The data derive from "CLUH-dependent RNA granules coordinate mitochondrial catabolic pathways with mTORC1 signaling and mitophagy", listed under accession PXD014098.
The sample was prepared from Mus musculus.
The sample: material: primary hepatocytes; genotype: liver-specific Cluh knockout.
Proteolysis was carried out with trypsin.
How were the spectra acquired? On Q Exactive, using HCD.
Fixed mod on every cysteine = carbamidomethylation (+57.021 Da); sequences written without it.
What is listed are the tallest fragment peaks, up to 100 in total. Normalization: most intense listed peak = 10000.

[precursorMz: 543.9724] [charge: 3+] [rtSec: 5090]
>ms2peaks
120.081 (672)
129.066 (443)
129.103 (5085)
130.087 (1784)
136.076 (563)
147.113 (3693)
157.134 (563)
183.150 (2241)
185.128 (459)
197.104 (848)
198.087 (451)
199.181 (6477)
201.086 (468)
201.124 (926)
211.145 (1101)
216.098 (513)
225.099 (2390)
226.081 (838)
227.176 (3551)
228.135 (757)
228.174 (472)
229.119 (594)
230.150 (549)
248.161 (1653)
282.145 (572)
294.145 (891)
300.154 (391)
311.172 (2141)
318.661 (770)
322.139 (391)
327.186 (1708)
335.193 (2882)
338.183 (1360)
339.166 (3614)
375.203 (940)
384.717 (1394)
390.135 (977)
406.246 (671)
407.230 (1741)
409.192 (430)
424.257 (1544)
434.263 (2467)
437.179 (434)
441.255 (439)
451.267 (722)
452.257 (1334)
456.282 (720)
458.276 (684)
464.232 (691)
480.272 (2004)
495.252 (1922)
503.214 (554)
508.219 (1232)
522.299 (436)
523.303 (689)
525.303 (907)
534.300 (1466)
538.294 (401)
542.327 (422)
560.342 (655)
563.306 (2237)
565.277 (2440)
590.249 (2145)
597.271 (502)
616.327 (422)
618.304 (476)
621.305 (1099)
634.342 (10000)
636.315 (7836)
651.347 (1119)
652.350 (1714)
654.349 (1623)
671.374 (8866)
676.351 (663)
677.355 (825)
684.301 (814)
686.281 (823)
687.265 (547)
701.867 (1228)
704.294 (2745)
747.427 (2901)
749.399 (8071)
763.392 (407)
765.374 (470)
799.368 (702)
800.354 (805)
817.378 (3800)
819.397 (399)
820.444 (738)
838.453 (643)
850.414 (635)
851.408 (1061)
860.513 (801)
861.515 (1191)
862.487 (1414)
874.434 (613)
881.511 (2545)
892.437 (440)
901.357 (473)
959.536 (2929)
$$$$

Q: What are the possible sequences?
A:
1. KVDLSQPLIATCR[Deamidated]K, probable, 85%

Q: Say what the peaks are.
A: y1-H2O 129.103 | y1-NH3 130.087 | y1 147.113 | b2-NH3 211.145 | b2 228.174 | y5²⁺ 318.661 | b6-H2O²⁺ 327.186 | y6²⁺ 375.203 | b7²⁺ 384.717 | b8²⁺ 441.255 | b4 456.282 | y3 464.232 | y8²⁺ 480.272 | b5-H2O 525.303 | p-NH3³⁺ 538.294 | y4 565.277 | y5-H2O 618.304 | y5 636.315 | b6-NH3 654.349 | b6 671.374 | y12²⁺ 701.867 | y6 749.399 | y7 862.487 | b8 881.511 | y8 959.536

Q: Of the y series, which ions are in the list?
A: y1, y3, y4, y5, y6, y7, y8 and y12.

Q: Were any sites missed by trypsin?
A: 1, C-terminal to K1.

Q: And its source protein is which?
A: Thiosulfate sulfurtransferase (Tst, P52196), residues 237 to 250.

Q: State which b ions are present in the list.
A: b2, b4, b6, b7 and b8.